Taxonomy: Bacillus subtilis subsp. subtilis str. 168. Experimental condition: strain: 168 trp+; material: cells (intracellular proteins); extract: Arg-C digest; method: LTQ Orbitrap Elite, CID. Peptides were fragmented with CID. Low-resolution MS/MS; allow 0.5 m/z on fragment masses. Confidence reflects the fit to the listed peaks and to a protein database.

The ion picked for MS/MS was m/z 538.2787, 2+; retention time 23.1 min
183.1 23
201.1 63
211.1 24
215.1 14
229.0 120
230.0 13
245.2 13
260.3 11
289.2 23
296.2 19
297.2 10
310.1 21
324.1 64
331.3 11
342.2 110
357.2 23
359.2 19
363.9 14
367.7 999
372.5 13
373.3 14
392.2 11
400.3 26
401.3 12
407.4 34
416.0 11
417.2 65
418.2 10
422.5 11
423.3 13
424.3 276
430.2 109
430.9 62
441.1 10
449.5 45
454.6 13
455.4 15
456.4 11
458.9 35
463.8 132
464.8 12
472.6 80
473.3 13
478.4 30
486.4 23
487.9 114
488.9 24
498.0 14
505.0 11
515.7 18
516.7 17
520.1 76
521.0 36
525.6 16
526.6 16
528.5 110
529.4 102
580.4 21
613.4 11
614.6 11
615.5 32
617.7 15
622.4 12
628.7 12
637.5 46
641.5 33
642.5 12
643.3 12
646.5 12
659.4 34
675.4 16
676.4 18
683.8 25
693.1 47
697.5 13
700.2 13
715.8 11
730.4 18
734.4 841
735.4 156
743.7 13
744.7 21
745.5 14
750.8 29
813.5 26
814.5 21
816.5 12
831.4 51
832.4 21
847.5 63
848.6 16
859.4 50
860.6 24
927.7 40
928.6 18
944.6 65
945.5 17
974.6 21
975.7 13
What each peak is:
| m/z | ion |
|---|---|
| 289.2 | y2 |
| 417.2 | y3 |
| 580.4 | y4 |
| 637.5 | y5 |
| 734.4 | y6 |
| 367.7 | y6²⁺ |
| 847.5 | y7 |
| 424.3 | y7²⁺ |
| 229.0 | b2 |
| 342.2 | b3 |
| 659.4 | b6 |
| 400.3 | y3-NH3 |
| 211.1 | b2-H2O |
| 324.1 | b3-H2O |
| 478.4 | b5-H2O |
| 201.1 | a2 |
| 418.2 | y3 iso1 |
| 735.4 | y6 iso1 |
| 848.6 | y7 iso1 |
Plausible peptides:
- EVLPGYQNR (99%)
Monoisotopic mass: 1074.5458 Da; Matched intensity: 58%; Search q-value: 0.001; From protein: Uncharacterized N-acetyltransferase YlbP (ylbP, O34468); Measured neutral mass: 1074.543 Da